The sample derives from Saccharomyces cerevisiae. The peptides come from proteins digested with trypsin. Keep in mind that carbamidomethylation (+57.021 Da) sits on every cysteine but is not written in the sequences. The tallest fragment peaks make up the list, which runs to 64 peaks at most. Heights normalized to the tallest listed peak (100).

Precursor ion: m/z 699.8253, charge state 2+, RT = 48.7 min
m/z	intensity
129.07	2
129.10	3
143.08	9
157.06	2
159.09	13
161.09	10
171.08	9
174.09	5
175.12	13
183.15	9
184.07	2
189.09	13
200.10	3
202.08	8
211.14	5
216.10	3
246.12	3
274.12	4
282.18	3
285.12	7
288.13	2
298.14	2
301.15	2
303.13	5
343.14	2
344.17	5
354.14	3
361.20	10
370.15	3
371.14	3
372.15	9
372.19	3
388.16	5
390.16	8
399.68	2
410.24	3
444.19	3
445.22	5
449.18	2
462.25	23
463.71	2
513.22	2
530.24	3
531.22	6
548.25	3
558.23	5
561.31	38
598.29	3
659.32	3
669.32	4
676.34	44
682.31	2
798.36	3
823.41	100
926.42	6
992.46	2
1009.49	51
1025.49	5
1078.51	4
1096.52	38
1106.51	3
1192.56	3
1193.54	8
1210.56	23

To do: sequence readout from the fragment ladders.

At charge 2+, a precursor m/z of 699.8253 gives a neutral mass of 1397.636 Da.

y-ion series, C-terminus onward, starting at 19.018 (water plus a proton):
y1 175.12: +156.10 = R
y2 361.20: +186.08 = W
y3 462.25: +101.05 = T
y4 561.31: +99.06 = V
y5 676.34: +115.03 = D
y6 823.41: +147.07 = F
y7 1009.49: +186.08 = W
y8 1096.52: +87.03 = S
y9 1210.56: +114.04 = N
Beyond the last y ion, up to the whole peptide (MH+): 188.08 = tentatively S + T, order unknown

Reading from the N-terminal end, the b series starts at a proton (1.007):
b2 189.09: +188.08 = tentatively S + T, order unknown
b3 303.13: +114.04 = N
b4 390.16: +87.03 = S

So far the sequence reads (188.08 Da)NSWFDVTWR, with masses in place of the unread parts.

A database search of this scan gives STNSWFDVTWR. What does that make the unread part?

- ST: calculated 188.080, observed 188.08
The peptide's calculated mass is 1397.636 Da.

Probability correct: 99%
Interpreted peaks:
y1 +R 175.12
y2 +W 361.20
y3 +T 462.25
y4 +V 561.31
y5 +D 676.34
y6 +F 823.41
y7 +W 1009.49
y8 +S 1096.52
y9 +N 1210.56
b2 +ST 189.09
b3 +N 303.13
b4 +S 390.16
y2-NH3 344.17
y3-NH3 445.22
y5-NH3 659.32
y7-NH3 992.46
y8-H2O 1078.51
y9-H2O 1192.56
y9-NH3 1193.54
b2-H2O 171.08
b3-H2O 285.12
b4-H2O 372.15
b5-H2O 558.23
a2 161.09
internal-NS-CO 174.09
internal-NS-H2O 184.07
internal-NS 202.08
internal-TN 216.10
internal-SW-CO 246.12
internal-SW 274.12
internal-TW 288.13
internal-NSW-H2O 370.15
internal-NSW 388.16
internal-WFD 449.18
internal-WFDV 548.25
imm W 159.09